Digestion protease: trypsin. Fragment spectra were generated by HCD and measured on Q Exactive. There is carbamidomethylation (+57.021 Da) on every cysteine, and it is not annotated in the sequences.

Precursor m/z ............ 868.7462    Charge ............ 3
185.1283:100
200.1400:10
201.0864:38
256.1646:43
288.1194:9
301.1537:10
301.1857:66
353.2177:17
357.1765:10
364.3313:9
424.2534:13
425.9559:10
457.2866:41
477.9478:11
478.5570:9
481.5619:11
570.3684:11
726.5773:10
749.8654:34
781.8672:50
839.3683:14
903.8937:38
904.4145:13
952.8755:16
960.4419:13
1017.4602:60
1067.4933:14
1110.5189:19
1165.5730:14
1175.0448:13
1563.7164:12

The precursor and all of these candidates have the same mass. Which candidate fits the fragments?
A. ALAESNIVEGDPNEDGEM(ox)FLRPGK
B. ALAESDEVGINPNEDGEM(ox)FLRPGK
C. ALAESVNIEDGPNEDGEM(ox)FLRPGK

Option C. Matched b and y ions by option: 10 for A, 8 for B and 13 for C.

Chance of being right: 99%
Ion assignments: {"y3": 301.1857, "y4": 457.2866, "y5": 570.3684, "y10": 1165.5730, "y14^2+": 781.8672, "y15^2+": 839.3683, "y16^2+": 903.8937, "y17^2+": 960.4419, "y18^2+": 1017.4602, "y20^2+": 1110.5189, "y21^2+": 1175.0448, "b2": 185.1283, "b3": 256.1646, "y14-CH4SO^2+": 749.8654, "internal AE": 201.0864, "internal AES": 288.1194, "internal NIE": 357.1765}